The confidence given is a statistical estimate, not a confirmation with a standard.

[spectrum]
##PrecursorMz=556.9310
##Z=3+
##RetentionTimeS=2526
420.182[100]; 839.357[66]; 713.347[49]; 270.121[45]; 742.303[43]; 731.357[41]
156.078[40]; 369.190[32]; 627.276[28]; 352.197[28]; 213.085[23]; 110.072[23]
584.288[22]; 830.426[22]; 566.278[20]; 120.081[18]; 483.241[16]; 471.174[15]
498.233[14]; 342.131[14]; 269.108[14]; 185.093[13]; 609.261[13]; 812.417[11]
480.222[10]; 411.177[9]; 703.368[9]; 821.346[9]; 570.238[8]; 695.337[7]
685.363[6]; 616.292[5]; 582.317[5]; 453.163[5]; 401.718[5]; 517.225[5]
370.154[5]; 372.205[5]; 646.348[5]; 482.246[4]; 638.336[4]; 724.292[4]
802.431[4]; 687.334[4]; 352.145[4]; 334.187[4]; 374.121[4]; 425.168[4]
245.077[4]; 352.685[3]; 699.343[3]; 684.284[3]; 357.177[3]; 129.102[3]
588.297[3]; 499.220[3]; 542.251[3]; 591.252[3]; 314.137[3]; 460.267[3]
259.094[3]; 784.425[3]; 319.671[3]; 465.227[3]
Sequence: TIHMTFVPDEEVGGH
Confidence: 99%
Mods: none | Elemental formula: C73H109N19O24S | Theoretical neutral mass: 1667.7614 Da | Protein match: Aminoacylase-1 (ACY1, Q03154) | Position in protein: 138-152
Fragment matches: 156.078 y1+, 270.121 y3+, 369.190 y4+, 498.233 y5+, 627.276 y6+, 742.303 y7+, 839.357 y8+, 420.182 y8++, 352.197 b3+, 483.241 b4+, 584.288 b5+, 731.357 b6+, 830.426 b7+, 480.222 y5-H2O+, 609.261 y6-H2O+, 724.292 y7-H2O+, 821.346 y8-H2O+, 411.177 y8-H2O++, 334.187 b3-H2O+, 465.227 b4-H2O+, 566.278 b5-H2O+, 713.347 b6-H2O+, 357.177 b6-H2O++, 812.417 b7-H2O+, 802.431 a7+, 245.077 int DE, 259.094 int EE, 269.108 int HM, 342.131 int PDE, 352.145 int HMT-H2O, 370.154 int HMT, 374.121 int DEE, 471.174 int PDEE, 517.225 int HMTF, 110.072 Imm-H, 120.081 Imm-F

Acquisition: Species of origin: Homo sapiens. Note that fragmentation was by HCD.